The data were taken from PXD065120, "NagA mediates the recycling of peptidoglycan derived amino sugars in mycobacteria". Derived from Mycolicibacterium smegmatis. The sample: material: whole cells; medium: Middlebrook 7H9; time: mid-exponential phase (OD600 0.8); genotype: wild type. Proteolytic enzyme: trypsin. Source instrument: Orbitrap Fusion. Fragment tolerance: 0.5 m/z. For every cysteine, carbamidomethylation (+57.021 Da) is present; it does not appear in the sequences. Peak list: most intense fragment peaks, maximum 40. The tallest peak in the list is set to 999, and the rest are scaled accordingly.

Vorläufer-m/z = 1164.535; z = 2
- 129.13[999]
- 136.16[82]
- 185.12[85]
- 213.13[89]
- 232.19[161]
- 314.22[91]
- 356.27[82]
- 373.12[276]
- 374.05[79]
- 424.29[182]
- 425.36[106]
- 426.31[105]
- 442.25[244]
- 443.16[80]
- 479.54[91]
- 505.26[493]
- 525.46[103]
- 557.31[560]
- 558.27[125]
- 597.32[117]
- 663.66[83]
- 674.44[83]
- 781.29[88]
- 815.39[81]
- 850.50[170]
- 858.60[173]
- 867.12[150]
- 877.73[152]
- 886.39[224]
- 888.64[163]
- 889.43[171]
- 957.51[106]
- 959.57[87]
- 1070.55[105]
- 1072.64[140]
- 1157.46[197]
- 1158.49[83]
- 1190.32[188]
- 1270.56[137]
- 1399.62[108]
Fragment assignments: 232.19 = y2+ | 505.26 = y5+ | 850.50 = y8+ | 1070.55 = y10+ | 1157.46 = y11+ | 1270.56 = y12+ | 1399.62 = y13+ | 886.39 = y17++ | 1072.64 = y20++ | 185.12 = b2+ | 442.25 = b4+ | 557.31 = b5+ | 858.60 = b8+ | 424.29 = b4-H2O+ | 136.16 = immonium Y | 443.16 = b4+ isotope | 558.27 = b5+ isotope | 1158.49 = y11+ isotope
Match: ALKEDPGFAEISGYTEDSGEGR
Assignment confidence: 99%
Formula: C99H150N26O39; Calculated monoisotopic mass: 2327.0553 Da; Explained intensity: 49%; Taxon: Mycolicibacterium smegmatis; Measured neutral mass: 2327.055 Da; Residues whose order the peaks leave open: A1-L2, K3-E4, P6-F8, G13-Y14, T15-D17, S18-E20, G21-R22